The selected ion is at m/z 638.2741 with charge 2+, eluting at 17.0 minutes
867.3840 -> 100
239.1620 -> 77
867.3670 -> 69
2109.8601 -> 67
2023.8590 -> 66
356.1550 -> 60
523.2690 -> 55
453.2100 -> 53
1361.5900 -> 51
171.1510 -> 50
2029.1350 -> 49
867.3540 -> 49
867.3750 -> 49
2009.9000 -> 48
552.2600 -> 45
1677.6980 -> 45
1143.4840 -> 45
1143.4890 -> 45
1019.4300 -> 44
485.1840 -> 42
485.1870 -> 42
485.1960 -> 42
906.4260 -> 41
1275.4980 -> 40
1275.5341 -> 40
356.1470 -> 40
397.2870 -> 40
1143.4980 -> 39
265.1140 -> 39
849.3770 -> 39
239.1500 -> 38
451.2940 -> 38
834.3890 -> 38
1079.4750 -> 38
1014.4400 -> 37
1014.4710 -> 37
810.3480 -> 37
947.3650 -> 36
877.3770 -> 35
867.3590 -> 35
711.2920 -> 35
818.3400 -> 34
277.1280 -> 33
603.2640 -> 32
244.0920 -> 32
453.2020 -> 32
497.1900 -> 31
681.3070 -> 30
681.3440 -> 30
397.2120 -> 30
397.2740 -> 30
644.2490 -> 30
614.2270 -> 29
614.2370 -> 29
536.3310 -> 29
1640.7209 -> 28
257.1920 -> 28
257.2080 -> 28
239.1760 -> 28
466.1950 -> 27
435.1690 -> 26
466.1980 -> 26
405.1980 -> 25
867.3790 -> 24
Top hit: PVPEEEEGFEGG
Probability correct: 0.90
Could also be: nothing close
Mods: none | Theoretical neutral mass: 1274.5303 Da | Precursor error: +2.6 ppm | Cleavages seen: 6 of 11 | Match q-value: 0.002 | Taxon: Homo sapiens | Stretches of unproven order: P1-E5
Annotated peaks: y3-H2O = 244.0920 | y5 = 466.1950 | b5 = 552.2600 | b6 = 681.3070 | b7 = 810.3480 | b8-H2O = 849.3770 | b8 = 867.3750 | b9 = 1014.4400 | b10 = 1143.4840 | precursor = 1275.5341

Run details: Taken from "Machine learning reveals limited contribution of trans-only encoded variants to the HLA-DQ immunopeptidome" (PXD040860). Biological source: Homo sapiens. The sample: run type: fraction series; strain: IHW09100; material: HLA-homozygous B lymphoblastoid cells; medium: RPMI with 15% fetal bovine serum and sodium pyruvate; extract: HLA-DQ-bound peptides (SPVL3 antibody affinity eluate); fraction: RP-HPLC fraction 18. Digestion enzyme: none used. Analysis was carried out on TripleTOF 5600.